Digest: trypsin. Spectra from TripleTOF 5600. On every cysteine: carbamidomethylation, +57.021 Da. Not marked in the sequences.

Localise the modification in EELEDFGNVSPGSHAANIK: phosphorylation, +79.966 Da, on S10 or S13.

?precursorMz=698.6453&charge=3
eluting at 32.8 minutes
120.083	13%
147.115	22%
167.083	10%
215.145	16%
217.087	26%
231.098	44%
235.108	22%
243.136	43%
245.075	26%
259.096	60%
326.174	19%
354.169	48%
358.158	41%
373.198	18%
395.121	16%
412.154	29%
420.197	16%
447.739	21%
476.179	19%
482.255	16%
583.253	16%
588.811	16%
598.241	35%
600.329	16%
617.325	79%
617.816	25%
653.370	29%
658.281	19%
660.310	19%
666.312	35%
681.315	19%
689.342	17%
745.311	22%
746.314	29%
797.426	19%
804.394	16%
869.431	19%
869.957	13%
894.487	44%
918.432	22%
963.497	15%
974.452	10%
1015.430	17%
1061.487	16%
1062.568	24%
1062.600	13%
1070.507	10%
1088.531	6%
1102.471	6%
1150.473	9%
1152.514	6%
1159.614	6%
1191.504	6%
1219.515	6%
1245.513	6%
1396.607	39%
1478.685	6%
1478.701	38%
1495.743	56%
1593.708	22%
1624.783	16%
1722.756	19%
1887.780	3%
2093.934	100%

Site = S10; peptide = EELEDFGNVS[Phospho]PGSHAANIK. Evidence: y9²⁺ at 447.739, y8 at 797.426 and y9 at 894.487. Fits S10. Does not fit S13.

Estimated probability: 99%
Fragment ions:
  120.083 immonium F
  147.115 y1
  231.098 a2
  243.136 int(EL)
  259.096 b2
  354.169 b3-H2O
  447.739 y9²⁺
  482.255 y10-H3PO4²⁺
  588.811 y12-H3PO4²⁺
  598.241 b5-H2O
  617.325 y13-H3PO4²⁺
  653.370 y6
  666.312 y13²⁺
  745.311 b6-H2O
  797.426 y8
  869.431 y17-H3PO4²⁺
  894.487 y9
  918.432 y17²⁺
  963.497 y10-H3PO4
  1015.430 b9-H2O
  1061.487 y10
  1062.568 y11-H3PO4
  1102.471 b10-H3PO4
  1478.685 y14
  1495.743 y15-H3PO4
  1593.708 y15
  1624.783 y16-H3PO4
  1722.756 y16
  2093.934 precursor